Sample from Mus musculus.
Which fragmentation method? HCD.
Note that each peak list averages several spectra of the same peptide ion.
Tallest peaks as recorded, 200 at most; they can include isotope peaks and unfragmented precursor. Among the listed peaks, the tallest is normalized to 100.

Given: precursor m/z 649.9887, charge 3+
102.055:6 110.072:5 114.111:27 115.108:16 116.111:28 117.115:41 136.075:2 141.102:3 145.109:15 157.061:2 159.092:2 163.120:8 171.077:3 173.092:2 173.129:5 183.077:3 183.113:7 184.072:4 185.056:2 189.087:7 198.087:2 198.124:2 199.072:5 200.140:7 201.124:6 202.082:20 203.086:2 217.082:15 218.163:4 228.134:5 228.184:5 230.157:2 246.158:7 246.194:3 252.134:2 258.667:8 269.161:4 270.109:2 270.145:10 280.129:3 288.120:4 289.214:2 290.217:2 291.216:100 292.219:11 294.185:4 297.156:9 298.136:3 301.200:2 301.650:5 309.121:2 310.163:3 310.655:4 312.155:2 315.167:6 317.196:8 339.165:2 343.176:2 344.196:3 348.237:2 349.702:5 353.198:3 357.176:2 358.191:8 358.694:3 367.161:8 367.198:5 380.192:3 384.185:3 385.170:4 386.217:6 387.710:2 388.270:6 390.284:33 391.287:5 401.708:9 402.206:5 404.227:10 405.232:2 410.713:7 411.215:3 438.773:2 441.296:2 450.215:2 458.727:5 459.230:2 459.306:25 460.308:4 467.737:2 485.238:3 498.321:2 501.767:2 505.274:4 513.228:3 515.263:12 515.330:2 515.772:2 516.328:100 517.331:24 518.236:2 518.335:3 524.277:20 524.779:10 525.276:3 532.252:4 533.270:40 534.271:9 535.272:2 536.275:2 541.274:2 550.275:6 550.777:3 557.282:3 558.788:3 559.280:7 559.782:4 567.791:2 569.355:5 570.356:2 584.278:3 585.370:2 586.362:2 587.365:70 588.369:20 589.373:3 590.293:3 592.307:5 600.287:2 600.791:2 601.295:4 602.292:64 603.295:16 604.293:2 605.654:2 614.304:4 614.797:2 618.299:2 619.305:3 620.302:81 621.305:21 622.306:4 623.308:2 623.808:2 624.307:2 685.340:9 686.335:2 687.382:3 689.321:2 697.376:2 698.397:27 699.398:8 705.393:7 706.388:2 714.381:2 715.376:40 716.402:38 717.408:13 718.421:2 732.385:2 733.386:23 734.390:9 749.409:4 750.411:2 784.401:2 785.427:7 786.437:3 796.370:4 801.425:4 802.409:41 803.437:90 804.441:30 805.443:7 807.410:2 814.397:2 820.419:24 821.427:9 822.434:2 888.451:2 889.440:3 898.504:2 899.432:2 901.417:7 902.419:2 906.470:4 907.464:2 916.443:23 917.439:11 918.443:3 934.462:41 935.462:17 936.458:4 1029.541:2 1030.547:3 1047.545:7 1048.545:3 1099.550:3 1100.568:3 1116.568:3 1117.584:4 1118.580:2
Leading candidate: (+144.10)-TASESISNLSEAGS(+79.97)VK(+144.10) - secure
Elemental formula: C72[13C]6H135N20[15N]2O33P; Calculated monoisotopic mass: 1946.9442 Da; Intensity explained: 79%; Cleavages seen: 14 of 15
Explained peaks:
102.055 imm(E)
114.111 reporter
115.108 reporter
116.111 reporter
117.115 reporter
145.109 whole tag
173.129 internal SI-CO
183.113 internal SI-H2O
184.072 internal SN-H2O
189.087 internal SE-CO
199.072 internal SE-H2O
200.140 internal NL-CO
201.124 internal SI
202.082 internal SN
203.086 internal SN iso1
217.082 internal SE
218.163 a1+
228.134 internal NL
230.157 y3-H3PO4++
246.158 b1+
258.667 y4-H3PO4++
270.109 internal ASE-H2O
288.120 internal ASE
291.216 y1+
292.219 y1+ iso1
294.185 y5-H3PO4++
297.156 internal ISN-H2O
315.167 internal ISN
317.196 b2+
343.176 y5++
386.217 b3-H2O+
390.284 y2+
391.287 y2+ iso1
402.206 internal SISN
404.227 b3+
405.232 b3+ iso1
459.306 y3-H3PO4+
460.308 y3-H3PO4+ iso1
505.274 a4+
515.263 b4-H2O+
516.328 y4-H3PO4+
517.331 y4-H3PO4+ iso1
518.335 y4-H3PO4+ iso2
533.270 b4+
534.271 b4+ iso1
535.272 b4+ iso2
557.282 y3+
587.365 y5-H3PO4+
588.369 y5-H3PO4+ iso1
589.373 y5-H3PO4+ iso2
592.307 a5+
602.292 b5-H2O+
603.295 b5-H2O+ iso1
604.293 b5-H2O+ iso2
614.304 y4+
620.302 b5+
621.305 b5+ iso1
622.306 b5+ iso2
623.308 b5+ iso3
685.340 y5+
686.335 y5+ iso1
705.393 a6+
706.388 a6+ iso1
715.376 b6-H2O+
716.402 y6-H3PO4+
717.408 y6-H3PO4+ iso1
718.421 y6-H3PO4+ iso2
733.386 b6+
734.390 b6+ iso1
796.370 y6-H2O+
802.409 b7-H2O+
803.437 y7-H3PO4+
804.441 y7-H3PO4+ iso1
805.443 y7-H3PO4+ iso2
820.419 b7+
821.427 b7+ iso1
822.434 b7+ iso2
901.417 y7+
902.419 y7+ iso1
906.470 a8+
907.464 a8+ iso1
916.443 b8-H2O+
917.439 b8-H2O+ iso1
918.443 b8-H2O+ iso2
934.462 b8+
935.462 b8+ iso1
936.458 b8+ iso2
1029.541 b9-H2O+
1047.545 b9+
1048.545 b9+ iso1
1116.568 b10-H2O+
1117.584 b10-H2O+ iso1
1118.580 b10-H2O+ iso2